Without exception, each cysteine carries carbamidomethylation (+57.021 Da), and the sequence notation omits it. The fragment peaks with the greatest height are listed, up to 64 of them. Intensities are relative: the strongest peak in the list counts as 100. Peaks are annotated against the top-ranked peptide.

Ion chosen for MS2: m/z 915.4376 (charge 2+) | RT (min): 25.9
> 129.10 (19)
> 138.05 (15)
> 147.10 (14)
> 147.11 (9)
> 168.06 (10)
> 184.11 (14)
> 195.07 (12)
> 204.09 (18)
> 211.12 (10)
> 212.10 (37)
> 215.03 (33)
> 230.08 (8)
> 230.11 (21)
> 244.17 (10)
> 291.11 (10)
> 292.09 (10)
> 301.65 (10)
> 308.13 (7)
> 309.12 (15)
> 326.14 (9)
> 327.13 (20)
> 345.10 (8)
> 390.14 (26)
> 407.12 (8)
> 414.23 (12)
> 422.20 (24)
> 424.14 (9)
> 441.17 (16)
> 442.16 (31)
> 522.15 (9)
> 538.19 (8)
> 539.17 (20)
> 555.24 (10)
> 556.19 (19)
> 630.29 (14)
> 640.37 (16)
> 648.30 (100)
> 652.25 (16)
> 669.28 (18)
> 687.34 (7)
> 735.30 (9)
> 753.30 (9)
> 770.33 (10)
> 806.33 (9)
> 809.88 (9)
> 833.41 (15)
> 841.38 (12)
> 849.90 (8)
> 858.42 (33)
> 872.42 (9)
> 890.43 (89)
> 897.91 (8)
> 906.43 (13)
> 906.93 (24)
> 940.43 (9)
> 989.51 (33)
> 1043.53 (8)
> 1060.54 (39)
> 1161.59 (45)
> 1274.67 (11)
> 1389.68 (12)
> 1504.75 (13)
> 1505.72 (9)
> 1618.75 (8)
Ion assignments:
ion	m/z
y1-H2O	129.10
y1	147.11
a2	184.11
b2-NH3	195.07
b2	212.10
int. ND	230.08
b3-H2O	308.13
b3-NH3	309.12
b3	326.14
int. PND	327.13
int. NDD	345.10
y3	422.20
b4-NH3	424.14
b4	441.17
int. PNDD	442.16
b5-H2O	538.19
b5-NH3	539.17
b5	556.19
y5-H2O	630.29
y5	648.30
b6-NH3	652.25
b6	669.28
b7-NH3	753.30
b7	770.33
y15++	809.88
y7	833.41
b8	841.38
y16-NH3++	849.90
y16++	858.42
y8-H2O	872.42
y8	890.43
precursor-H2O++	906.43
precursor-NH3++	906.93
b9	940.43
y9	989.51
y10-NH3	1043.53
y10	1060.54
y11	1161.59
y12	1274.67
y13	1389.68
y15	1618.75
Best hit: NPNDDLTAVGGKPEGW(+31.99)K
Match probability: 0.90
Chemical formula: C78H120N22O29
Monoisotopic mass: 1828.8592 Da
Precursor error: +0.8 ppm
Share of listed intensity explained: 74%
Residues whose order the peaks leave open: G11-K12, P13-E14, G15-W16

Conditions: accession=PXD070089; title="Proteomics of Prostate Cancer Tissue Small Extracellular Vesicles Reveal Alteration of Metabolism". Biological source: Mus musculus. The sample: material: prostate tissue small extracellular vesicles; extract: ultracentrifugation with iodixanol density cushion. Proteins were proteolysed with trypsin. Instrument: Q Exactive HF; fragmentation: HCD.